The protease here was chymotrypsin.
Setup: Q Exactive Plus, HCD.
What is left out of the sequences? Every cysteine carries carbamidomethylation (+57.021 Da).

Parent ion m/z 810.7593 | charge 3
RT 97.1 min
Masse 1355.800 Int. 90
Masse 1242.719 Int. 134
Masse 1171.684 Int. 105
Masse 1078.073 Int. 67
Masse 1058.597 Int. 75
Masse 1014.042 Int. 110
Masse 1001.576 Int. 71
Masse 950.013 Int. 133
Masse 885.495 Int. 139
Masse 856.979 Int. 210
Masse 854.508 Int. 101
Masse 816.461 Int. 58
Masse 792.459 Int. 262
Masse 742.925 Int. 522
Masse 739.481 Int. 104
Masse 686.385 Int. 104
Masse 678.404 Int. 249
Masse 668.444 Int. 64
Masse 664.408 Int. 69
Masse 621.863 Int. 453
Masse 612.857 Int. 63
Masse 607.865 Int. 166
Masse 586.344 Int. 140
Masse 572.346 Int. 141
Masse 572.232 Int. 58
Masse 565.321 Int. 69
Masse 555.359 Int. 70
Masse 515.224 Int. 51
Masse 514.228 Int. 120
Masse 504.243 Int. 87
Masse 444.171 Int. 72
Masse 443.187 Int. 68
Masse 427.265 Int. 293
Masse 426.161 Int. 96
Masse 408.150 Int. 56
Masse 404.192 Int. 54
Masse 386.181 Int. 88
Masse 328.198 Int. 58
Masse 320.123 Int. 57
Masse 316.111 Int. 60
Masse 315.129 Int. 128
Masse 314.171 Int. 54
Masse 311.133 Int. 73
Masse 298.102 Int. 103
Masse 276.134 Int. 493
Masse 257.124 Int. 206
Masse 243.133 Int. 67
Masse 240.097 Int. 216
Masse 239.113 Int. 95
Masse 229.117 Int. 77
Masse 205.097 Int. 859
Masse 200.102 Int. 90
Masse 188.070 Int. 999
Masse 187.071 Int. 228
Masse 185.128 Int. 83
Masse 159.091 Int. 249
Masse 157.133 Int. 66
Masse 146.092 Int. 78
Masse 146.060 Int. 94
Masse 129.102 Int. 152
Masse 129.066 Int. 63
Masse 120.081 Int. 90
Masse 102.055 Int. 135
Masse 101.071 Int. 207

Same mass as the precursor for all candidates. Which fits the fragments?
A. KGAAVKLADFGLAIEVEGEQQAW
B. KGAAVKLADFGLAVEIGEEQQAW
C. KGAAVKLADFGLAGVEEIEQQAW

Best fit: A

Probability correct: 99%
Assignments:
205.097  y1
276.134  y2
404.192  y3
328.198  b4
427.265  b5
555.359  b6
668.444  b7
739.481  b8
854.508  b9
1001.576  b10
1058.597  b11
1171.684  b12
586.344  b12++
1242.719  b13
621.863  b13++
1355.800  b14
678.404  b14++
742.925  b15++
792.459  b16++
856.979  b17++
885.495  b18++
950.013  b19++
1014.042  b20++
1078.073  b21++
386.181  y3-H2O
515.224  y4-NH3
120.081  b3-H2O++
612.857  b13-H2O++
129.066  internal GA
157.133  internal LA-CO
185.128  internal LA
187.071  internal AD
200.102  internal QA
229.117  internal EV
243.133  internal IE
257.124  internal QQ
298.102  internal EGE-H2O
314.171  internal AIE
315.129  internal GEQ
316.111  internal EGE
320.123  internal DFG
443.187  internal GEQQ
444.171  internal EGEQ
101.071  imm(Q)
102.055  imm(E)
159.091  imm(W)